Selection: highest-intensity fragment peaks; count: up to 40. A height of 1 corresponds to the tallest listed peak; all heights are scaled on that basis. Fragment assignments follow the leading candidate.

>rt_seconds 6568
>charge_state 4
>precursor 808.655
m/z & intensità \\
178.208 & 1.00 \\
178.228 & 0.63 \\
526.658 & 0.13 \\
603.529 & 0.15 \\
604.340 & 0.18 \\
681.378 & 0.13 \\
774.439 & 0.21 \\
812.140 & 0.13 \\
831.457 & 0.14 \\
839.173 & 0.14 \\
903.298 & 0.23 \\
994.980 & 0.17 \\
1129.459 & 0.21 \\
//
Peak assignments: y5+ 604.340; y7+ +GI 774.439; y15++ 831.457; b7+ 903.298; b9+ +IL 1129.459
Candidates, best first: {"NHEC(+57.02)C(+57.02)MAILLSQIVFIEEQAAGIGK(+114.04)SAK": 0.55, "another sequence or form": 0.45}
Measured neutral mass: 3230.591 Da

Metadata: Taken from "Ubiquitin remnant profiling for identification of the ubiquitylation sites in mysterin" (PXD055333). The sample analysed here came from Homo sapiens. The sample: strain: HEK293T; material: cells; genotype: mysterin wild type overexpression; extract: K-ε-GG ubiquitin remnant peptide enrichment. Digestion was done with trypsin. Mass spectrometer: Orbitrap Fusion Lumos. Fragmentation method: HCD.